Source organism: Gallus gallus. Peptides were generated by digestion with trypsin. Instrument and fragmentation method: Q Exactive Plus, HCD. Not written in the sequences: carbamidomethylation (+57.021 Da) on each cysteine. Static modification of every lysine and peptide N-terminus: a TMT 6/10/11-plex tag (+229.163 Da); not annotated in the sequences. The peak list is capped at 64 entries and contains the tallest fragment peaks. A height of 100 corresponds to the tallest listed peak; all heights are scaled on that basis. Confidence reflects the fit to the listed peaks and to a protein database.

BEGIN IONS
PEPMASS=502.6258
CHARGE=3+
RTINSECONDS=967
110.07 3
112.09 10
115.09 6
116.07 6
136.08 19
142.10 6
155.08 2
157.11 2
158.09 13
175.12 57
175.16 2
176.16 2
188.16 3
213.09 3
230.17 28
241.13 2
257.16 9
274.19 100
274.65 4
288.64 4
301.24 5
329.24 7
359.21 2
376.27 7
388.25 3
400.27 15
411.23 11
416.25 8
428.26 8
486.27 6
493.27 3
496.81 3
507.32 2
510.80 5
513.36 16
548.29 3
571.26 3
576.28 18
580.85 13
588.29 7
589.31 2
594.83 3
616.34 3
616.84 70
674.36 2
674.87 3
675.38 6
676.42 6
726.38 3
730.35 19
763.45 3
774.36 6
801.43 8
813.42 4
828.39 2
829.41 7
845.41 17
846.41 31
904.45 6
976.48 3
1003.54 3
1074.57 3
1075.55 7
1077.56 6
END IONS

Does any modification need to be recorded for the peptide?
Nope.

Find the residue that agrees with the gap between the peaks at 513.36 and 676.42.
gap=163.06; residue=tyrosine (Y); residue mass=163.06

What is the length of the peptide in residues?
It has 11 residues.

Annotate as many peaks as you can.
mz,ion
175.12,y1
274.19,y2
486.27,y4
329.24,b1
400.27,b2
513.36,b3
676.42,b4
763.45,b5
510.80,b7^2
616.84,b9^2
157.11,y1-H2O
158.09,y1-NH3
257.16,y2-NH3
726.38,y6-NH3
813.42,y7-NH3
976.48,y8-NH3
301.24,a1
213.09,int(PD)
112.09,immonium R-NH3
136.08,immonium Y
230.17,whole tag

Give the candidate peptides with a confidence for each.
1. VAIYSTRPDVR (0.99)

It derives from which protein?
Adducin 3 (gamma) (ADD3, A0A8V0ZCD1), residues 217 to 227 (not unique: other genes encoding it, 1).

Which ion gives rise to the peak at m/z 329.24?
At m/z 329.24 the ion is b1, which denotes the first residue (V), charge 1+.

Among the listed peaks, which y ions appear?
y1, y2 and y4.